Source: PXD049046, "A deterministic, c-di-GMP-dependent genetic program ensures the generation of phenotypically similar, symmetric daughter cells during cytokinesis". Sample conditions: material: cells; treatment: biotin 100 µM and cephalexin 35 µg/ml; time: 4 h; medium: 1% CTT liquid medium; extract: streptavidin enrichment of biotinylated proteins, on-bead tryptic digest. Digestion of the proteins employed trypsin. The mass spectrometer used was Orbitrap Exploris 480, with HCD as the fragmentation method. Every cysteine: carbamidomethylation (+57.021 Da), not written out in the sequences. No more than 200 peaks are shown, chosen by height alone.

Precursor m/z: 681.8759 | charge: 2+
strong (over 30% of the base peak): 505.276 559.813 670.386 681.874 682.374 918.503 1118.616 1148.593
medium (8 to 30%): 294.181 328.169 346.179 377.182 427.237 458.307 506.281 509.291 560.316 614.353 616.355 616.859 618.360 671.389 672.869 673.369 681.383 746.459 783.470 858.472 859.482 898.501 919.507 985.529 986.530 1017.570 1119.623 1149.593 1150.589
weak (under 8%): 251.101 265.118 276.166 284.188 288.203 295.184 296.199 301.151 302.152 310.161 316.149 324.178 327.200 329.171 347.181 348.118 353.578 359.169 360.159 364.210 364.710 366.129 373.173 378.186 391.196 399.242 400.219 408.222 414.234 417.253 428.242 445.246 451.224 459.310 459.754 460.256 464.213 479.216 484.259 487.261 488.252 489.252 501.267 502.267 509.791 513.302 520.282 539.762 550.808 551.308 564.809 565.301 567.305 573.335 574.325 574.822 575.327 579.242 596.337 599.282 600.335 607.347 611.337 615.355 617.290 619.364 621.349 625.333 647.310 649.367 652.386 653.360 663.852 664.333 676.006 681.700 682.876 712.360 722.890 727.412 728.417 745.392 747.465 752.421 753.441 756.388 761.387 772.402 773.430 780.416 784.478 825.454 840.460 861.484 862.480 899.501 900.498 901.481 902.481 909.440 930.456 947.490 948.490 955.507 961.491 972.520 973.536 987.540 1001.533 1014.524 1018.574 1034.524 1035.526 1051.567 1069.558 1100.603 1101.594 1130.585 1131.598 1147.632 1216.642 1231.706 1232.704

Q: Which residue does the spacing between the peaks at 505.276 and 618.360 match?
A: Gap of 113.084 observed, consistent with residue mass 113.084 for leucine or isoleucine (L/I).

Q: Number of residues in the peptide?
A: 12 residues long.

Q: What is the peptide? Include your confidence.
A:
- MLTVGDKIPNFK: 99%

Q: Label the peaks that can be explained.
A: y2 = 294.181, y3 = 408.222, y4 = 505.276, y5 = 618.360, y6 = 746.459, y7 = 861.484, y8 = 918.503, y8^2+ = 459.754, y9 = 1017.570, y9^2+ = 509.291, y10 = 1118.616, y10^2+ = 559.813, y11 = 1231.706, y11^2+ = 616.355, b3 = 346.179, b4 = 445.246, b6 = 617.290, b7 = 745.392, b8 = 858.472, b10 = 1069.558, b11 = 1216.642, y3-NH3 = 391.196, y4-NH3 = 488.252, y8-NH3 = 901.481, y10-H2O = 1100.603, y10-NH3 = 1101.594, y10-H2O^2+ = 550.808, y11-H2O^2+ = 607.347, b3-H2O = 328.169, b4-H2O = 427.237, b5-H2O = 484.259, b6-H2O = 599.282, b8-H2O = 840.460, b10-H2O = 1051.567, a4 = 417.253, prec-H2O^2+ = 672.869, prec^2+ = 681.874, GDK internal = 301.151, PNF internal = 359.169, TVGD internal = 373.173, VGDK internal = 400.219, GDKI internal = 414.234, y2 13C = 295.184, b3-H2O 13C = 329.171, b3 13C = 347.181, b4-H2O 13C = 428.242, y8^2+ 13C = 460.256, y4-NH3 13C = 489.252, y4 13C = 506.281, y9^2+ 13C = 509.791, y10-H2O^2+ 13C = 551.308, y10^2+ 13C = 560.316, y11^2+ 13C = 616.859, y5 13C = 619.364, prec-H2O^2+ 13C = 673.369, prec^2+ 13C = 682.374, prec^2+ 13C2 = 682.876, y6 13C = 747.465, b8 13C = 859.482, y7 13C = 862.480, y8-NH3 13C = 902.481, y8 13C = 919.507, y9 13C = 1018.574, y10 13C = 1119.623, y11 13C = 1232.704

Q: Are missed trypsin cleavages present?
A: Total missed: 1 (after K7).

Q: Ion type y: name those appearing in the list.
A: y2, y3, y4, y5, y6, y7, y8, y9, y10 and y11.

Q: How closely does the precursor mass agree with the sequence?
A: A theoretical m/z of 681.8761 puts the error at -0.3 ppm.

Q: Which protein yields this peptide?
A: Alkyl hydroperoxide reductase C (BHS09_07730, A0AAE6FX35), residues 1 to 12; number of other genes with the same peptide: 1.